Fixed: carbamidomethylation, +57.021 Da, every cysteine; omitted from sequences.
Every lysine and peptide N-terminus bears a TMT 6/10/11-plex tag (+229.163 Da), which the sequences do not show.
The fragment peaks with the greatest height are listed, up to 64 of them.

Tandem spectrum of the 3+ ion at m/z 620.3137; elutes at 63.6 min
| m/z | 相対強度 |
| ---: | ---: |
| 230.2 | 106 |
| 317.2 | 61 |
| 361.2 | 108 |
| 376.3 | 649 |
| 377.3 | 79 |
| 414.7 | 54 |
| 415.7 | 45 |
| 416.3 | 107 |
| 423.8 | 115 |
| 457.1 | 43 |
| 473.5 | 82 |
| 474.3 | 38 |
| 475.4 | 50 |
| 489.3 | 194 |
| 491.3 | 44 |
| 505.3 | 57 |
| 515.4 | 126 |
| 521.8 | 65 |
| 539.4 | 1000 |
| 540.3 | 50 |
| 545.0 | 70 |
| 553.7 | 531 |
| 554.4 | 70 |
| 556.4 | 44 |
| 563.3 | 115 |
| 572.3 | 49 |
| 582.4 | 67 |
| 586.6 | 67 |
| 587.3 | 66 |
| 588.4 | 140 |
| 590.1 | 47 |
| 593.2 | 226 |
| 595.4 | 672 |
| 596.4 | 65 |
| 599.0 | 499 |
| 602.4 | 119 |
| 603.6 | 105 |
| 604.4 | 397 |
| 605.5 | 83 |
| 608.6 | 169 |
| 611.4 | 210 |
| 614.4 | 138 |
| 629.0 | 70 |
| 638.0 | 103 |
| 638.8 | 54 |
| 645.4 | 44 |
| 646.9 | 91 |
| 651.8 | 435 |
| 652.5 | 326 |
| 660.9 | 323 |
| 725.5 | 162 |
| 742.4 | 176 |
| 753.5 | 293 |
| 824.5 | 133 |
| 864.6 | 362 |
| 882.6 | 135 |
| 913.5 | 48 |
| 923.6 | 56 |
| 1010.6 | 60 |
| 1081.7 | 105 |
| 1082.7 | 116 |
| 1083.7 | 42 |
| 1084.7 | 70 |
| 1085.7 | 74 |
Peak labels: 376.3 is y1 +K, 539.4 is y2 +Y, 652.5 is y3 +L, 753.5 is y4 +T, 882.6 is y5 +E, 515.4 is y6²⁺ +M(+15.99), 572.3 is y7²⁺ +N, 361.2 is b1 +M, 489.3 is b6²⁺, 553.7 is b7²⁺ +E, 604.4 is b8²⁺ +T, 660.9 is b9²⁺ +L, 742.4 is b10²⁺ +Y, 563.3 is y7-H2O²⁺, 611.4 is b3-H2O, 595.4 is b8-H2O²⁺, 651.8 is b9-H2O²⁺, 614.4 is parent-H2O³⁺, 540.3 is y2 13C
Proposed peptide: MMHSNM(+15.99)ETLYK [85%]; MM(+15.99)HSNMETLYK [10%]
Backbone bonds with an ion: 8 of 10; Protein: Protein diaphanous homolog 1 (DIAPH1, O60610); Residues: 1106-1116

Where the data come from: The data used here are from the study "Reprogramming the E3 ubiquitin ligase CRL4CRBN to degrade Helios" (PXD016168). The sample material stems from Homo sapiens. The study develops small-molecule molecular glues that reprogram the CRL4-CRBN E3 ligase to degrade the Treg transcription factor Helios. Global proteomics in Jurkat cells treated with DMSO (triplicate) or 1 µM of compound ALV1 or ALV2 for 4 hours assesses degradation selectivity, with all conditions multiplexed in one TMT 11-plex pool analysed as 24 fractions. Sample details: run type: fraction series; strain: Jurkat; material: cells; health: T-cell acute lymphoblastic leukemia cell line; time: 4 hours; tmt channels: vehicle (DMSO) x3, ALV1 1 µM, ALV2 1 µM; fraction: 11. Digestion was done with trypsin. MS instrument: Orbitrap Fusion Lumos | fragmentation: CID. MS2 resolution: low (0.5 m/z tolerance).